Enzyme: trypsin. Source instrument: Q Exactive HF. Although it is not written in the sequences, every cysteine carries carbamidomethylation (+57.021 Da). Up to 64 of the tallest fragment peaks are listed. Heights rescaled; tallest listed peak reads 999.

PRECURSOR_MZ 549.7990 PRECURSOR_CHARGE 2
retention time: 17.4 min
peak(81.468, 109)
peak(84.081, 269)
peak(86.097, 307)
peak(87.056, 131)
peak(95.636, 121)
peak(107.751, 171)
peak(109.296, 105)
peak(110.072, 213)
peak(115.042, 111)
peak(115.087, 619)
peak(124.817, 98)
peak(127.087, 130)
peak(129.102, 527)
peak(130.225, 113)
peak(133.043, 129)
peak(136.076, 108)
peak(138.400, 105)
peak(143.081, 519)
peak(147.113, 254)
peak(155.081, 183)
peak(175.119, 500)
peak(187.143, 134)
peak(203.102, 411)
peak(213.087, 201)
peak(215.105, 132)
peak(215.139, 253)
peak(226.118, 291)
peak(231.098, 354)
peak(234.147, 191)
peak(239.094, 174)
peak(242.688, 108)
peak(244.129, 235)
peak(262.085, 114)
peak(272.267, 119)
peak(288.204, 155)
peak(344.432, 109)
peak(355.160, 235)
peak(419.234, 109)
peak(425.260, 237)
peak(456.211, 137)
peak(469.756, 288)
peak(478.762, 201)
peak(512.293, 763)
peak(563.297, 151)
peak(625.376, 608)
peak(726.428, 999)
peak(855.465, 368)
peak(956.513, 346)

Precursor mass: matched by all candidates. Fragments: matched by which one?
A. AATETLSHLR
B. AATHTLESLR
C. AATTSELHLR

Option A: AATETLSHLR. b and y ions matched in the spectrum: 11 for A, 7 for B and 8 for C.

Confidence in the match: 99%
Matched peaks:
175.119,y1 +R
288.204,y2 +L
425.260,y3 +H
512.293,y4 +S
625.376,y5 +L
726.428,y6 +T
855.465,y7 +E
956.513,y8 +T
478.762,y8++
143.081,b2 +AA
244.129,b3 +T
419.234,y7-H2O++
469.756,y8-H2O++
226.118,b3-H2O
355.160,b4-H2O
456.211,b5-H2O
115.087,a2
187.143,int TL-CO
203.102,int TE-CO
213.087,int TE-H2O
215.139,int TL
231.098,int TE
86.097,imm. L/I
110.072,imm. H